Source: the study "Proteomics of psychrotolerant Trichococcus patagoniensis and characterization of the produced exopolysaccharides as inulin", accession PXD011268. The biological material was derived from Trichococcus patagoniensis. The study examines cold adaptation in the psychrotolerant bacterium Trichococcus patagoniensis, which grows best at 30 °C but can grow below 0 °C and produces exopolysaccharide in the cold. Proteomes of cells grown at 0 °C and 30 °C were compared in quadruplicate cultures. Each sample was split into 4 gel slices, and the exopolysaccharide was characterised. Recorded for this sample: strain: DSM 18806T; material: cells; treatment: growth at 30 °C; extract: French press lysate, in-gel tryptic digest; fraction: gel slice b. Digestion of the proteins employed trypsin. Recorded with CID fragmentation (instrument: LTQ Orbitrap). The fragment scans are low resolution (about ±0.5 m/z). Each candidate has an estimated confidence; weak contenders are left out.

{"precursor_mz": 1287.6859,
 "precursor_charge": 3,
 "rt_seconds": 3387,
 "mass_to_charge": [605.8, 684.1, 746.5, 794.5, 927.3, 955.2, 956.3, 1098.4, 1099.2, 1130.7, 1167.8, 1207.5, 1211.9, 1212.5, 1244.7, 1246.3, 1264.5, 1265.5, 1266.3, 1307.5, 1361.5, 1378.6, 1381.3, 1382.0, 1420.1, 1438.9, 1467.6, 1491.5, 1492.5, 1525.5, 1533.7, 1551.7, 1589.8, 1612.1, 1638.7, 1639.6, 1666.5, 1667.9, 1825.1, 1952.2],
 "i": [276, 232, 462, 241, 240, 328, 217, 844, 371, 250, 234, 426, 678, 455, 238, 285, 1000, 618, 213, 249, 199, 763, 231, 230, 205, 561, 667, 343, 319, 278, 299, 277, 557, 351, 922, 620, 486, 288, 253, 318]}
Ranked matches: {"EITQIVKDGDIIILDGLDGDVFINPDEETLAAYKK": "90%"}
PTMs: none
Mass error: +9.7 ppm
Explained intensity: 78%
Backbone bonds with an ion: 15 of 34
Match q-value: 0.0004
Source protein: Phosphoenolpyruvate-protein phosphotransferase (C8U37_10192, A0A2T5IR09)
Precursor neutral mass: 3860.036 Da
Residues the ladder does not order: I2-Q4, I5-V6, K7-D8, G9-D10, G16-D18, G19-V21, P25-E28, T29-K35
Fragment ions: 1264.5 is y11, 1638.7 is y14, 1098.4 is y20++, 1378.6 is y12, 1211.9 is y22++, 1467.6 is y27++, 1639.6 is y14 M+1, 1265.5 is y11 M+1, 1438.9 is y26++ or b13, 1589.8 is y29++, 746.5 is y13++, 1212.5 is b11, 1491.5 is y13, 955.2 is y17++, 1492.5 is y13 M+1, 1952.2 is b18, 1533.7 is b14-H2O, 1667.9 is b31-H2O++, 1525.5 is y28++ or b28-H2O++, 1551.7 is b14, 1130.7 is y31+++, 1307.5 is b12-H2O, 794.5 is y7, 927.3 is b8, 1244.7 is y34+++, 684.1 is b6, 1381.3 is y25++, 1361.5 is y12-NH3